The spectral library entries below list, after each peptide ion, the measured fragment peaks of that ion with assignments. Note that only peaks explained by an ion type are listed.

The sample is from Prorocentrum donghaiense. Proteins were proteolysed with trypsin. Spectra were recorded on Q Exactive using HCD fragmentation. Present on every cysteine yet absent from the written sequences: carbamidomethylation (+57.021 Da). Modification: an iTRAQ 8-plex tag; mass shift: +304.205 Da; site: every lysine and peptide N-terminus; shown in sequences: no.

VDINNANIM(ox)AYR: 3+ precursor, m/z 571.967
112.087	43	imm R-NH3
136.076	188	imm Y
158.093	106	y1-NH3+
175.119	376	y1+
186.087	44	internal NA
201.123	135	internal DI-CO
228.134	36	internal IN
229.094	28	internal NN
229.118	27	internal DI
305.210	188	whole tag
321.155	47	y2-NH3+
338.182	36	y2+
376.285	40	a1+
404.278	372	b1+
409.220	174	y3+
492.253	254	y4-CH4SO+
519.304	999	b2+
556.254	133	y4+
605.340	149	y5-CH4SO+
632.388	171	b3+
669.337	37	y5+
719.384	249	y6-CH4SO+
746.433	235	b4+
783.384	124	y6+
790.418	114	y7-CH4SO+
843.451	30	b5-NH3+
860.472	46	b5+
Reliability: very strong, 99%

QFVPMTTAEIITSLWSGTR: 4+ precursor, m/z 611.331
102.055	37	imm E
104.053	75	imm M
158.093	38	y1-NH3+
159.092	275	imm W
173.092	35	internal TA
175.120	156	y1+
201.088	57	internal AE
201.106	178	internal PM-CO
229.101	184	internal PM
305.212	154	whole tag
312.138	79	internal PMT-H2O
316.166	69	y3-NH3+
330.149	159	internal PMT
333.188	124	y3+
405.272	37	a1+
420.221	164	y4+
433.269	999	b1+
502.232	36	internal PMTTA
552.343	259	a2+
580.338	778	b2+
589.274	40	y5-NH3+
606.299	395	y5+
631.274	188	internal PMTTAE
651.420	82	a3+
679.407	405	b3+
719.386	87	y6+
806.417	181	y7+
907.464	320	y8+
1020.555	147	y9+
1133.634	79	y10+
1262.687	46	y11+
1333.712	70	y12+
Reliability: very strong, 99%

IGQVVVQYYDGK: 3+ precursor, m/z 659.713
101.071	228	imm Q
136.076	999	imm Y
305.210	249	whole tag
418.294	328	b1+
451.315	344	y1+
475.316	154	b2+
508.337	546	y2+
603.374	691	b3+
623.364	319	y3+
674.444	75	a4+
702.441	653	b4+
786.426	223	y4+
801.510	475	b5+
900.582	155	b6+
949.488	121	y5+
1028.638	154	b7+
Reliability: very strong, 99%

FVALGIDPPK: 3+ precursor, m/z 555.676
143.118	250	internal VA-CO
171.113	218	internal VA
185.092	200	internal DP-CO
213.086	88	internal DP
229.119	46	internal ID
274.687	544	y2++
286.139	120	internal GID
305.209	240	whole tag
323.213	656	y3++
399.222	37	internal LGID
424.283	163	a1+
451.316	730	y1+
452.275	823	b1+
523.355	145	a2+
548.368	999	y2+
551.346	654	b2+
594.390	39	a3+
622.382	966	b3+
627.407	28	y3-H2O+
645.419	809	y3+
735.467	190	b4+
792.487	527	b5+
1020.595	133	b7+
Reliability: very strong, 99%